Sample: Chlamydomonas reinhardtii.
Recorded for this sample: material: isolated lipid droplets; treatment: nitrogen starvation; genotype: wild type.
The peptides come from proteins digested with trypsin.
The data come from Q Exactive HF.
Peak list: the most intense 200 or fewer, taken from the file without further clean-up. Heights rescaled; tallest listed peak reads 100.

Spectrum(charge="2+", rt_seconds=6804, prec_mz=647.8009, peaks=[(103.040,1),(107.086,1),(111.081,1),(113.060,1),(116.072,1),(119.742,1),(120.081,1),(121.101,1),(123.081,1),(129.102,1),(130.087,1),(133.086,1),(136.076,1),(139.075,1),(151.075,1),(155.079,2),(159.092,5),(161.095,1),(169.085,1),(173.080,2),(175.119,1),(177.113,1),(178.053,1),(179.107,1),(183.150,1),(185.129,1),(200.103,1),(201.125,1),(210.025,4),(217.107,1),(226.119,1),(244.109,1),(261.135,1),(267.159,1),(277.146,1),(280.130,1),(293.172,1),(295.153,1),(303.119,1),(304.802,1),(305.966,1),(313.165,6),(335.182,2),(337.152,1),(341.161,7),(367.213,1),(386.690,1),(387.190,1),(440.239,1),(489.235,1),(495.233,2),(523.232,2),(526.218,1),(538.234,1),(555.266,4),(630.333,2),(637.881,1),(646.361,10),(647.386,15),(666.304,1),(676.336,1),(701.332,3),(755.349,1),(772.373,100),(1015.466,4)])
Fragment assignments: 489.235 y4; 772.373 y6; 386.690 y6++; 1015.466 y8; 280.130 b3; 337.152 b4; 523.232 b5; 200.103 y2-H2O; 755.349 y6-NH3; 155.079 a2; 495.233 a5; 226.119 internal-APG; 244.109 internal-GW; 341.161 internal-PGW; 440.239 internal-PWR; 555.266 internal-PWRD; 159.092 Imm-W
Peptide: (pyro)-QAPGWPWRDQA - low, 60%
Neutral mass: 1293.587 Da